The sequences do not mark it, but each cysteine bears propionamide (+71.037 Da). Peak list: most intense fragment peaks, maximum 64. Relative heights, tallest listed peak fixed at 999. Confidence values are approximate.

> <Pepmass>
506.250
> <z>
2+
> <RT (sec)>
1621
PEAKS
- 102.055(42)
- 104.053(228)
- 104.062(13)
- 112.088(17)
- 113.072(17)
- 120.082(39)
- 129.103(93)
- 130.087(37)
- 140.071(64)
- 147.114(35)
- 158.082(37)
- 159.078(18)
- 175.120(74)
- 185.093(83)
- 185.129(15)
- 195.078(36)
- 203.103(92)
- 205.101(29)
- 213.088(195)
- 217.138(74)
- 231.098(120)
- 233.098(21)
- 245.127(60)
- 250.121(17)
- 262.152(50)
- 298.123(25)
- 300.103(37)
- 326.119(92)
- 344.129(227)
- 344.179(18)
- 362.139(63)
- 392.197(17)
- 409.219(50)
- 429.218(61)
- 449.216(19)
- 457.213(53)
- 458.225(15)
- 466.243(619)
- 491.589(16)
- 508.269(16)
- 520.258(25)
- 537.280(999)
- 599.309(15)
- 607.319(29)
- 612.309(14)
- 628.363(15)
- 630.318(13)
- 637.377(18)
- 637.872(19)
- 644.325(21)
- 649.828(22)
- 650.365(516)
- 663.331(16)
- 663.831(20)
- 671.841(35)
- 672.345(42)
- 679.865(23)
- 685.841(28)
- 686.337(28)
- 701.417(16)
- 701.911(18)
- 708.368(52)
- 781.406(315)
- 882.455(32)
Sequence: ETMLAGFSR (very high, 99%)
Theoretical neutral mass: 1010.4855 Da
Bond coverage: 8 of 8
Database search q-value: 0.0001
Source protein: Glycolate oxidase (SAMN02745219_02946, A0A1M6KQQ4)
Location: 222-230
Neutral mass: 1010.485 Da
Order taken from the database: none
Labelled peaks: 537.28 = y5, 466.24 = y4, 650.37 = y6, 781.41 = y7, 104.05 = immonium M, 344.13 = b3-H2O, 213.09 = b2-H2O, 231.10 = b2, 203.10 = a2, 175.12 = y1, 362.14 = b3, 245.13 = y2-NH3, 457.21 = b4-H2O, 409.22 = y3, 262.15 = y2, 102.06 = a1, 120.08 = immonium F, 882.46 = y8, 205.10 = TM-CO internal, 520.26 = y5-NH3, 233.10 = TM internal, 449.22 = y4-NH3, 392.20 = y3-NH3, 112.09 = immonium R-NH3, 185.13 = LA internal

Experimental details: Derived from Desulfofundulus sp. TPOSR. Sample details: strain: TPOSR (DSM 110707); genome: GCF_011393055.1; material: cells; treatment: lactate (20 mM) as electron donor; time: mid-exponential phase. Digestion enzyme: trypsin. Fragment spectra were generated by HCD and measured on Orbitrap Exploris 480.